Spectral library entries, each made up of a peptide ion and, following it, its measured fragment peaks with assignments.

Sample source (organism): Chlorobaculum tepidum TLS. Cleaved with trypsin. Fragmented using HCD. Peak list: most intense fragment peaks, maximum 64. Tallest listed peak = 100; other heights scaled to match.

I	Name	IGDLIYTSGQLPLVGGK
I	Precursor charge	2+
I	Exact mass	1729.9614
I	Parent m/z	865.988
186.123 = 9 <y2-H2O>; 199.180 = 13; 201.123 = 38 <int(DL-CO)>; 203.767 = 9; 204.135 = 8 <y2>; 211.144 = 13 <int(LP)>; 229.118 = 29 <int(DL)>; 230.820 = 10; 236.933 = 9; 261.156 = 26 <y3>
286.140 = 100 <b3>; 310.212 = 11 <int(PLV)>; 345.154 = 9; 360.224 = 11 <y4>; 371.229 = 36 <a4>; 372.855 = 11; 399.222 = 19 <b4>; 513.484 = 9; 570.360 = 72 <y6>; 683.443 = 15 <y7>
716.919 = 11; 1002.496 = 12; 1056.604 = 22 <y11>; 1195.636 = 12; 1219.664 = 14 <y12>; 1220.672 = 20 <y12 M+1>; 1611.974 = 11
//
Posterior probability: 99%

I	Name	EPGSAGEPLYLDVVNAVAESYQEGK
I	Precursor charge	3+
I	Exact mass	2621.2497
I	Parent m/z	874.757
183.149 = 16 <int(PL-CO)>; 187.144 = 39; 197.128 = 65; 203.246 = 16; 203.295 = 22; 204.134 = 54 <y2>; 209.092 = 18 <b2-H2O>; 211.144 = 24 <int(PL)>; 215.139 = 76; 218.150 = 23
225.040 = 17; 229.118 = 25 <int(LD)>; 243.133 = 57; 244.094 = 23; 249.159 = 20; 285.155 = 22 <int(VNA)>; 310.213 = 36; 312.155 = 23; 333.177 = 28 <y3>; 335.135 = 39
344.181 = 31; 353.145 = 24 <b4-H2O>; 354.644 = 21; 355.507 = 17; 392.181 = 48 <int(YLD)>; 406.172 = 39; 420.474 = 18; 424.181 = 44 <b5-H2O>; 432.789 = 23; 457.268 = 34
461.236 = 31 <y4>; 464.355 = 18; 481.207 = 20 <b6-H2O>; 499.214 = 24 <b6>; 573.618 = 19; 600.349 = 21; 602.317 = 100 <int(PLYLD)>; 610.247 = 30 <b7-H2O>; 613.831 = 17; 624.298 = 23 <y5>
628.257 = 54 <b7>; 711.330 = 56 <y6>; 838.393 = 89 <b9>; 840.373 = 56 <y7>; 848.475 = 39; 885.507 = 19; 911.412 = 98 <y8>; 1001.458 = 37 <b10>; 1002.876 = 23; 1002.994 = 27
1010.482 = 67 <y9>; 1081.520 = 35 <y10>; 1115.567 = 53; 1179.569 = 67; 1195.553 = 46 <y11>; 1228.656 = 29; 1229.570 = 91 <b12>; 1248.302 = 22; 1270.669 = 21; 1292.653 = 36
1294.633 = 24 <y12>; 1328.609 = 21; 1633.237 = 20
//
Posterior probability: 99%